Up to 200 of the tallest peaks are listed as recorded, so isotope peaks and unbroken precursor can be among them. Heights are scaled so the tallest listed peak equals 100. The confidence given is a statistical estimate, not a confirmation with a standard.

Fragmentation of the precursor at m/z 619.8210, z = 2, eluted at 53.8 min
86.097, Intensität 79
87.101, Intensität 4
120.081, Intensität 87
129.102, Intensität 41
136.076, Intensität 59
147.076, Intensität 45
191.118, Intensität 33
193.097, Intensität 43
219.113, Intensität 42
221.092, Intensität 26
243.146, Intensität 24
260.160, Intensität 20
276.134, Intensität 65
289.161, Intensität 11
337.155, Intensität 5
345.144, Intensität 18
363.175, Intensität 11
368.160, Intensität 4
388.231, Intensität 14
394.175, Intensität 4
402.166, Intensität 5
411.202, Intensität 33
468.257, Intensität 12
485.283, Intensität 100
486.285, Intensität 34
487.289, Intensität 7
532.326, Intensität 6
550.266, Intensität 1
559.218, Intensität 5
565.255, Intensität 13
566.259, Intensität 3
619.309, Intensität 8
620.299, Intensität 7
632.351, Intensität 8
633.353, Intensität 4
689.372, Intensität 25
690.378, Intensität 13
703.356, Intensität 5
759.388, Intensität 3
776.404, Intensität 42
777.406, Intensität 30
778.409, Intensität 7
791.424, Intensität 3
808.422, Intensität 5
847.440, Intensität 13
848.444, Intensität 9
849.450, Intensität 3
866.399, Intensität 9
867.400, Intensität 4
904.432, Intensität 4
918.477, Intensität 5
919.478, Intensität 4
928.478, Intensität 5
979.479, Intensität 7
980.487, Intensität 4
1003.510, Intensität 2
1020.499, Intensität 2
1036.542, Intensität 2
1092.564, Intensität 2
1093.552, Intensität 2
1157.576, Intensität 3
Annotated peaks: imm(L/I) 86.097, imm(L/I) 13C 87.101, imm(F) 120.081, y1 147.076, y2 260.160, int PHQ 363.175, b5 565.255, b5 13C 566.259, b8 866.399, b8 13C 867.400, b9 979.479, b9 13C 980.487, b10 1092.564
Rank 1: MAPHQPGFILQ
Est. probability: 99%
PTMs: none; Molecular formula: C57H87N15O14S; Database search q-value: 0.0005; Protein match: Vacuolar protein sorting-associated protein 37B (Vps37b, Q8R0J7); Species: Mus musculus; Residues whose order the peaks leave open: M1-Q5, P6-F8

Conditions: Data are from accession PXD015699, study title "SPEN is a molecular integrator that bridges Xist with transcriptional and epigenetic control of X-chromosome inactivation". The sample under study is from Mus musculus. The sample: material: nuclear extract; extract: GFP-trap immunoprecipitate. The enzyme used for digestion was trypsin. Fragmentation: HCD; instrument: Q Exactive HF-X.